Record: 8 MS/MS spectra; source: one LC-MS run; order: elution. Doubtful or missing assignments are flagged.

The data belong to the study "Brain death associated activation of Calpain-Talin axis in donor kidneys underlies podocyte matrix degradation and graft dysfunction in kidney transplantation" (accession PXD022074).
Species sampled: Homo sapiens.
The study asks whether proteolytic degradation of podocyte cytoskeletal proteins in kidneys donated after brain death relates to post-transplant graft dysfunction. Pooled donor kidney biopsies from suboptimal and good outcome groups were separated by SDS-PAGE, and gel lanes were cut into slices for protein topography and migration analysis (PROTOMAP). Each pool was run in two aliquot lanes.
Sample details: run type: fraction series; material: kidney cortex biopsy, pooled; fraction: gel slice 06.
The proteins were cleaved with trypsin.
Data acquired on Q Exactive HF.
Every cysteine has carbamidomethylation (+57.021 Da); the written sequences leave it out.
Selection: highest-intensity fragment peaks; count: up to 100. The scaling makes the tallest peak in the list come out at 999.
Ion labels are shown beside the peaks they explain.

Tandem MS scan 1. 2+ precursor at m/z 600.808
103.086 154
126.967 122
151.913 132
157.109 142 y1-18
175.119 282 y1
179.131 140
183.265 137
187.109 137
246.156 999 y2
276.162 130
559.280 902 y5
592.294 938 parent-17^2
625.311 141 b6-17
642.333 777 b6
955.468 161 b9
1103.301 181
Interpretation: RQGKGDSPEAR
Probability: 0.90
Mods: none
Cleavages seen: 3 of 10
From protein: Vinculin (VCL, P18206)
Residues: 450-460

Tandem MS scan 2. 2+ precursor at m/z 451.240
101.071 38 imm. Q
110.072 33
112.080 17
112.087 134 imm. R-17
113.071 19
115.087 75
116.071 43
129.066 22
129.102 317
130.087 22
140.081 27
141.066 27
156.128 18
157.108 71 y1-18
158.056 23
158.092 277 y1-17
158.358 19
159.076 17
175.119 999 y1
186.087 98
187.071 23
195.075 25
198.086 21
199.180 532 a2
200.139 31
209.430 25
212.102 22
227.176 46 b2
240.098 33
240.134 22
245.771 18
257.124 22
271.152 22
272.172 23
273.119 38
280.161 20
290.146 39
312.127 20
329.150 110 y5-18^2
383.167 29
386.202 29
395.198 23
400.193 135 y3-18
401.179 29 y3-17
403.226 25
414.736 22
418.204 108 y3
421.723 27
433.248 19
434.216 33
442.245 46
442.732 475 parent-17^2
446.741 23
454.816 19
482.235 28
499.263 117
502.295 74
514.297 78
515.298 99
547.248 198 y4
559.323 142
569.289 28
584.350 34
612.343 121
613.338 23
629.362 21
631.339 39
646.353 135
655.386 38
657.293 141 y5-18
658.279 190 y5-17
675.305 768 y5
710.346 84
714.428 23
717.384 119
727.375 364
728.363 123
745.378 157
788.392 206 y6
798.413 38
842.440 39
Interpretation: IIQENER
Probability: 0.95
Mods: none
Cleavages seen: 5 of 6
From protein: FK506-binding protein 15 (FKBP15, Q5T1M5)
Residues: 570-576
Apparently also in the isolation window: NAASPTSVR (2+), giving b2 = 186.087, b3 = 257.124, y5 = 559.323, y6 = 646.353, y7 = 717.384

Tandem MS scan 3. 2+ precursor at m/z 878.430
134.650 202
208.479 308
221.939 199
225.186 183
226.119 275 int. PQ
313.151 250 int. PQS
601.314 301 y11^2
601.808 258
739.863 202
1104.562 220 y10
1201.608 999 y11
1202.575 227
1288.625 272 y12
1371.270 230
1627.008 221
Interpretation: QNPQSPPQDSSVTSKR
Probability: 0.60
Next best: something else 0.40

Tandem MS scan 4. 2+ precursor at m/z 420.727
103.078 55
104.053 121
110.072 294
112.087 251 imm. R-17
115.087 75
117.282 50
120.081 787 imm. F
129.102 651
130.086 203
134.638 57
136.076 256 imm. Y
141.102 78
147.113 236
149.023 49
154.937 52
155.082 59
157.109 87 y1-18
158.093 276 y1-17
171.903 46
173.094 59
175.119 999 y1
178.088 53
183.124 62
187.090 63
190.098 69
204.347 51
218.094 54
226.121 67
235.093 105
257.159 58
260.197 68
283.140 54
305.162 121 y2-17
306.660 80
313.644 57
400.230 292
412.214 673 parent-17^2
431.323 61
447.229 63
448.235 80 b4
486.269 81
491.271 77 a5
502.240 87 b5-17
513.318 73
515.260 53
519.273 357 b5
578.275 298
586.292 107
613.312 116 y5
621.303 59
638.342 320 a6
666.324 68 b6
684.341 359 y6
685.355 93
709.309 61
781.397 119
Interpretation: RAGYAFR
Probability: 0.98
Mods: none
Cleavages seen: 5 of 6
From protein: Unconventional myosin-Ib (MYO1B, O43795)
Residues: 629-635

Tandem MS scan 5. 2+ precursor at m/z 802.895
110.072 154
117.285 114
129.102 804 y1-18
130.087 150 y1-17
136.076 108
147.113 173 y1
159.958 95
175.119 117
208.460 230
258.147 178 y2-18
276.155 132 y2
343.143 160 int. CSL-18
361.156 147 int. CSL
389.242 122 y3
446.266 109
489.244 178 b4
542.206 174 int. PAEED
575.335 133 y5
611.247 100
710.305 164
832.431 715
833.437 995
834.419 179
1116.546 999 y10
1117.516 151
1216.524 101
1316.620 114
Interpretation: KCSLPAEEDSVLEK
Probability: 0.90
Mods: only the fixed ones
Cleavages seen: 5 of 13
From protein: Microtubule-associated protein 4 (MAP4, P27816)
Residues: 634-647

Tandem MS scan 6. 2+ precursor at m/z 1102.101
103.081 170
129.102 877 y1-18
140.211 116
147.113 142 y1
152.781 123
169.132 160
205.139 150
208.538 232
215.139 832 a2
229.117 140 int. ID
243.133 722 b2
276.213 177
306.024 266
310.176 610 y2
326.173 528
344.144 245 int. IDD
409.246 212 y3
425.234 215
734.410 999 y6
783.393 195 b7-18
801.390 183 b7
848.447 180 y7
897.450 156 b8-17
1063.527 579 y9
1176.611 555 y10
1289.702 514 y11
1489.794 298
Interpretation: EIIDDKSLIINTNPVEVYK
Probability: 0.99
Mods: none
Cleavages seen: 10 of 18
From protein: Ras GTPase-activating-like protein IQGAP2 (IQGAP2, Q13576)
Residues: 991-1009

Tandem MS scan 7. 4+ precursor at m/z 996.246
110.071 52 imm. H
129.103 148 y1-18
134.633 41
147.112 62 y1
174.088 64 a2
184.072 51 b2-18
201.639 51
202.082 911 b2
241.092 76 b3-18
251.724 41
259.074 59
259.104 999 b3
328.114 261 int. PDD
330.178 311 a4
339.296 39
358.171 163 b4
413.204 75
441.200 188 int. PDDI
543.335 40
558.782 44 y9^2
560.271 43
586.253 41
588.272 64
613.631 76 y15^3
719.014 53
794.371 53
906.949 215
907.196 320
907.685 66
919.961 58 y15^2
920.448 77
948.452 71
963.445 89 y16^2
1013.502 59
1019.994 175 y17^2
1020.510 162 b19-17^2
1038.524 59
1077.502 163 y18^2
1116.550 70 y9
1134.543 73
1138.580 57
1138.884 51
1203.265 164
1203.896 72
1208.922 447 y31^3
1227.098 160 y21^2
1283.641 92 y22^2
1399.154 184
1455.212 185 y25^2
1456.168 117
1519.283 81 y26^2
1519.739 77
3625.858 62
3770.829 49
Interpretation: NSGVPDDIFKLDDLSVLDLSHNQLTECPRELENAK
Probability: 0.90
Mods: only the fixed ones
Cleavages seen: 13 of 34
From protein: Protein flightless-1 homolog (FLII, Q13045)
Residues: 93-127

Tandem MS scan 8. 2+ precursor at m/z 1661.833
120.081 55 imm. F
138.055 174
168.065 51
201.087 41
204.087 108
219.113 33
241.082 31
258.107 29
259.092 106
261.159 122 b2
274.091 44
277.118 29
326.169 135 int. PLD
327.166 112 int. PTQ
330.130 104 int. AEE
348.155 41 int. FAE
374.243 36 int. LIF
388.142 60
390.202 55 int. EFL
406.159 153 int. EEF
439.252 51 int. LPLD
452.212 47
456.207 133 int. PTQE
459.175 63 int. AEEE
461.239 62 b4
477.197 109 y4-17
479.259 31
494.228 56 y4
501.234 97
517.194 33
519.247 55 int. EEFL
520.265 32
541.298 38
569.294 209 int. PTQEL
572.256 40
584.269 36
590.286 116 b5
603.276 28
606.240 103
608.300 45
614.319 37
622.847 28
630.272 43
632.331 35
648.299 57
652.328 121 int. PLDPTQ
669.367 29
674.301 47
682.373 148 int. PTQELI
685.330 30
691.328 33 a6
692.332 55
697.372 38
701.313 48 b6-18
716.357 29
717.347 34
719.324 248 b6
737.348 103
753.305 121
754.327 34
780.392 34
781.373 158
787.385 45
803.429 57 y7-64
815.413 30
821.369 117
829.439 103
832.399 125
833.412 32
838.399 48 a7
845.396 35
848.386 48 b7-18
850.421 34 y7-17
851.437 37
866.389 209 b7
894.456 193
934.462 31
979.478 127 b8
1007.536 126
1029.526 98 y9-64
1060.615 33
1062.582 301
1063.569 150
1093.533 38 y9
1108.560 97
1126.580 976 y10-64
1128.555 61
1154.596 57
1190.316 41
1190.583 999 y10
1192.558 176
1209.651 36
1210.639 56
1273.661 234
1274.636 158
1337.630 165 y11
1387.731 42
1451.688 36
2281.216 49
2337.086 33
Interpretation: LFAEEEFLPLDPTQELIFPPELM[Oxidation]IM[Oxidation]AEK
Probability: 0.90
Mods: oxidation on M23 and oxidation on M25
Cleavages seen: 10 of 27
From protein: Aldehyde oxidase (AOX1, Q06278)
Residues: 201-228